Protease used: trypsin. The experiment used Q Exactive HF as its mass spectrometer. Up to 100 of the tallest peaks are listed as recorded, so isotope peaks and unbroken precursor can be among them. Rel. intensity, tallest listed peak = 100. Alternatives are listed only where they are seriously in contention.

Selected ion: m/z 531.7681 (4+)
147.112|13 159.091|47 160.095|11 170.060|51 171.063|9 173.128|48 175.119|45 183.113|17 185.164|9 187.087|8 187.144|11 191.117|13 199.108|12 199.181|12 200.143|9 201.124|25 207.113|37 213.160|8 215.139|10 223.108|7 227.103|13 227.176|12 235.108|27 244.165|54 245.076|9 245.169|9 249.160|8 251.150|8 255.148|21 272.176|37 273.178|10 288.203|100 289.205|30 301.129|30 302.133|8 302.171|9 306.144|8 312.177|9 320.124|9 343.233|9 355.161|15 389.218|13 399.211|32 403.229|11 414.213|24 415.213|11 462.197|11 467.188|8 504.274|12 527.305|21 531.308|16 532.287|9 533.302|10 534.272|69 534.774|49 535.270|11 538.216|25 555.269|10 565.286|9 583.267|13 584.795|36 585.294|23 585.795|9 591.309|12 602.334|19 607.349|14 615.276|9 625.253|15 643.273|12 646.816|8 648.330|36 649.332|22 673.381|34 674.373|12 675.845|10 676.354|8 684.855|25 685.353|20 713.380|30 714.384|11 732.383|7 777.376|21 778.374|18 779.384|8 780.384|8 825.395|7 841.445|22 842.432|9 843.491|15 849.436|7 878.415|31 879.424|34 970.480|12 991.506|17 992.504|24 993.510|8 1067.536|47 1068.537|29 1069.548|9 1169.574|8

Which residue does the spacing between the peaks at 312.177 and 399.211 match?
For a gap of 87.034, the match is serine (S), with residue mass 87.032.

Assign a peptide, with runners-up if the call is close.
YAASSYLSLTPEQWKSHR [99%]

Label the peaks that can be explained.
- y1 +R, 175.119
- y2 +H, 312.177
- y3 +S, 399.211
- y4 +K, 527.305
- y5 +W, 713.380
- y6 +Q, 841.445
- y7 +E, 970.480
- y8 +P, 1067.536
- y8^2+, 534.272
- y9^2+ +T, 584.795
- y11^2+ +SL, 684.855
- b2 +YA, 235.108
- b3 +A, 306.144
- b6 +SSY, 643.273
- y4-H2O^2+, 255.148
- y11-H2O^2+, 675.845
- y12-H2O^2+, 732.383
- b5-H2O, 462.197
- b6-H2O, 625.253
- a2, 207.113
- a6, 615.276
- int SLT, 302.171
- int PEQ, 355.161
- Imm-W, 159.091
- Imm-W iso1, 160.095
- y8^2+ iso1, 534.774
- y8^2+ iso2, 535.270
- y9^2+ iso1, 585.294
- y9^2+ iso2, 585.795
- y11^2+ iso1, 685.353
- y5 iso1, 714.384
- y8 iso1, 1068.537
- y8 iso2, 1069.548
Likely interfering peptide: WIYHLTEGSTDLR [z=3] - y2 288.203, y3 403.229, y4 504.274, y5 591.309, y6 648.330, y7 777.376, y8 878.415, y9 991.506